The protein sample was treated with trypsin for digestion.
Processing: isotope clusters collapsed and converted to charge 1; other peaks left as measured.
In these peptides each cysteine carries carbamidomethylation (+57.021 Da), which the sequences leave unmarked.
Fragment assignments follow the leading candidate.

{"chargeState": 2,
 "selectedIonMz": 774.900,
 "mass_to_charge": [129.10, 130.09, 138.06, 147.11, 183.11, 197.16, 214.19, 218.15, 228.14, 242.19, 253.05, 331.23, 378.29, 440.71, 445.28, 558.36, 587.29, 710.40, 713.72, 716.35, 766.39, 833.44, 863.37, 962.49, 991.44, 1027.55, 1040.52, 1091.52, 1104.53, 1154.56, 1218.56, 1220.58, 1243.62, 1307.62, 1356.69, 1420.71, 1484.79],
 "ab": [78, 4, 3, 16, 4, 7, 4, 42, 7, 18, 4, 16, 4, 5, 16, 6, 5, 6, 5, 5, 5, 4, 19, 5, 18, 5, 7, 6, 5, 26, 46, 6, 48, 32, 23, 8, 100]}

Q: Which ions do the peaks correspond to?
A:
- y1, 147.11
- y2, 218.15
- y3, 331.23
- y4, 445.28
- y5, 558.36
- y8, 962.49
- y10, 1220.58
- y11, 1307.62
- y12, 1420.71
- b2, 242.19
- b6, 716.35
- b8, 991.44
- b9, 1104.53
- b10, 1218.56
- y1-H2O, 129.10
- y1-NH3, 130.09
- y11-CH4SO, 1243.62
- y12-CH4SO, 1356.69
- a2, 214.19
- precursor-NH3++, 766.39
- internal-LN, 228.14

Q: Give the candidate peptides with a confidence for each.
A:
* KLSEEEM[Oxidation]QLNIAK 99%

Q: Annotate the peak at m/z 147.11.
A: m/z 147.11 is y1: the last residue (K), charge 1+.